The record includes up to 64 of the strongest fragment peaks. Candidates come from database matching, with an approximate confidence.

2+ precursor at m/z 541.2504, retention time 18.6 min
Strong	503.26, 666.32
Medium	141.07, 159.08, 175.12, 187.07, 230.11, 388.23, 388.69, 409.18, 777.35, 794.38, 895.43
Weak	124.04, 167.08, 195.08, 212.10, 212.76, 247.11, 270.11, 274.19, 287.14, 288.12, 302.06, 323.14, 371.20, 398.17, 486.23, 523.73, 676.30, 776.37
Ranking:
1. GETQYDNVR, very high
Modified residues: none
Matched intensity: 85%
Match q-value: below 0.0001
Protein: DegT/DnrJ/EryC1/StrS family protein (BruAb1_1588, Q57BS1)
Residues: 222-230
Organism: Brucella abortus
Residues whose order the peaks leave open: G1-E2
Matched peaks:
y5 666.32
y4 503.26
b2 187.07
y7 895.43
y3 388.23
y6 794.38
y6-NH3 777.35
a2 159.08
int. TQ 230.11
y6-H2O++ 388.69
y1 175.12
int. TQ-H2O 212.10
b3-H2O 270.11
y4-NH3 486.23
b3 288.12
y2 274.19
y6-H2O 776.37
y3-NH3 371.20
b4-H2O 398.17

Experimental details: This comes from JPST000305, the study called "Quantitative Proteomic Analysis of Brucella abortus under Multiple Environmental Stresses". Organism: Brucella abortus. Sample conditions: strain: 104-M; material: cells. Digested with trypsin. MS used: Q Exactive.